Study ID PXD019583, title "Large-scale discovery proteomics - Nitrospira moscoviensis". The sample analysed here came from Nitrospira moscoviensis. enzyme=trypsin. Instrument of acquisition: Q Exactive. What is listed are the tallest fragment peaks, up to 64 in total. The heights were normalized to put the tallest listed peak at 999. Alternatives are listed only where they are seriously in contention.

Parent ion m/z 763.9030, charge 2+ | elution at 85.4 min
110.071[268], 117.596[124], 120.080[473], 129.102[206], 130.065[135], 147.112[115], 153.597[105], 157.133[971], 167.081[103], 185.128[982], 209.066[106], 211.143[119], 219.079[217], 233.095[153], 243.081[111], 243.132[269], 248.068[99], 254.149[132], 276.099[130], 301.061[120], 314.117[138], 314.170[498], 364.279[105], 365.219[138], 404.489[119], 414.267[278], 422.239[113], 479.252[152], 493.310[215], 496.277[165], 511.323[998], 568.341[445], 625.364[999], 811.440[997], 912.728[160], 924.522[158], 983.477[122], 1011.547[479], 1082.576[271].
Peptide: ALEMASLWGGPPGLK
Estimated confidence: 0.99
Formula: C70H111N17O19S | Calculated mass: 1525.7963 Da | Cleavages seen: 10 of 14 | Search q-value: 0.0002 | Protein: Csm6 6H domain-containing protein (NITMOv2_4618, A0A0K2GJ71) | Protein positions: 225-239 | Protein's organism: Nitrospira moscoviensis | Neutral mass: 1525.791 Da | Order not fixed by the main ion series: A1-L2, M4-A5, P12-L14
Ion assignments: 129.102: y1-H2O; 147.112: y1; 157.133: a2; 185.128: b2; 243.132: int(LE); 314.170: b3; 414.267: y4; 511.323: y5; 568.341: y6; 625.364: y7; 811.440: y8; 924.522: y9; 1011.547: y10